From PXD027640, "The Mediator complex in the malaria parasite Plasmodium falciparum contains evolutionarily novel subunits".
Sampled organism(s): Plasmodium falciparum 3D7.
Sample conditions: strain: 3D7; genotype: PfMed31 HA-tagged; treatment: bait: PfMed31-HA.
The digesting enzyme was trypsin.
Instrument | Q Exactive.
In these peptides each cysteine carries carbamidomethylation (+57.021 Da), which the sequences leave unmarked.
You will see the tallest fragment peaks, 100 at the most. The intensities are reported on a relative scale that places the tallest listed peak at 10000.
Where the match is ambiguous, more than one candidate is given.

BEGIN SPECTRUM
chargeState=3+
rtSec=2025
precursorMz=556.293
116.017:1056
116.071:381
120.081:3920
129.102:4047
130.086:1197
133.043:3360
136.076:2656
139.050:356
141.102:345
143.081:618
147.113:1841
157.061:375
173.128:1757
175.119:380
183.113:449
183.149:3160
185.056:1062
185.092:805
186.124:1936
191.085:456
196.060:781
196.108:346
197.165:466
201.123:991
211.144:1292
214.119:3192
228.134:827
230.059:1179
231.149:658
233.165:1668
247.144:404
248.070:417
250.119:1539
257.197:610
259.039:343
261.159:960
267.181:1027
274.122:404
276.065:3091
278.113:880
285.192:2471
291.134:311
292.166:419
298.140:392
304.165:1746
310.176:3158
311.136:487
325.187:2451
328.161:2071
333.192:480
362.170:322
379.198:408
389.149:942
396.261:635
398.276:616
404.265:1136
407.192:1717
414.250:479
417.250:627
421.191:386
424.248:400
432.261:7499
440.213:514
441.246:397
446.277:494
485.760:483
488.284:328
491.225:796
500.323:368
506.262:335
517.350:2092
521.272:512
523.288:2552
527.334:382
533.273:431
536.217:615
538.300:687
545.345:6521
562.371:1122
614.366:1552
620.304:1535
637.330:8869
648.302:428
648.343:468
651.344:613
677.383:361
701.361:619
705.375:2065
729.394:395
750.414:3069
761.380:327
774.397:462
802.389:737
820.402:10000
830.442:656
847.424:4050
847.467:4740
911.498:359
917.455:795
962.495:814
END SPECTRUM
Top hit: KGVFLCDPLNVNYK
Estimated confidence: high, 99%
Formula: C76H119N19O21S
Matched intensity: 80%
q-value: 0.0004
Protein's organism: Plasmodium falciparum
Order not fixed by the main ion series: K1-G2, V11-N12
Annotated peaks:
mz,ion
820.402,b7
637.330,y5
432.261,b4
545.345,b5
847.467,y7
129.102,y1-H2O
120.081,imm F
133.043,imm C(cam)
214.119,int(NV)
183.149,int(PL-CO)
310.176,y2
276.065,int(CD)
750.414,y6
136.076,imm Y
523.288,y4
285.192,b3
325.187,int(PLN)
517.350,a5
328.161,int(NVN)
705.375,b6
186.124,b2
147.113,y1
304.165,int(GVF)
407.192,y3-NH3
233.165,int(FL-CO)
250.119,int(NY-CO)
620.304,y5-NH3
211.144,int(PL)
130.086,y1-NH3
404.265,a4
267.181,b3-H2O
261.159,int(FL)
389.149,int(LCD)
278.113,int(NY)
228.134,int(LN)
962.495,y8
491.225,int(NVNY)
917.455,b8
802.389,b7-H2O
538.300,int(PLNVN)
830.442,y7-NH3
417.250,int(GVFL)
701.361,int(PLNVNY)
536.217,int(FLCD)
257.197,a3
440.213,int(DPLN)
414.250,b4-H2O
292.166,y2-H2O
248.070,int(CD-CO)
247.144,int(VF)
274.122,int(LC)
441.246,int(LNVN)
421.191,int(FLC)
527.334,b5-H2O
677.383,a6
506.262,y4-NH3
761.380,y13-NH3++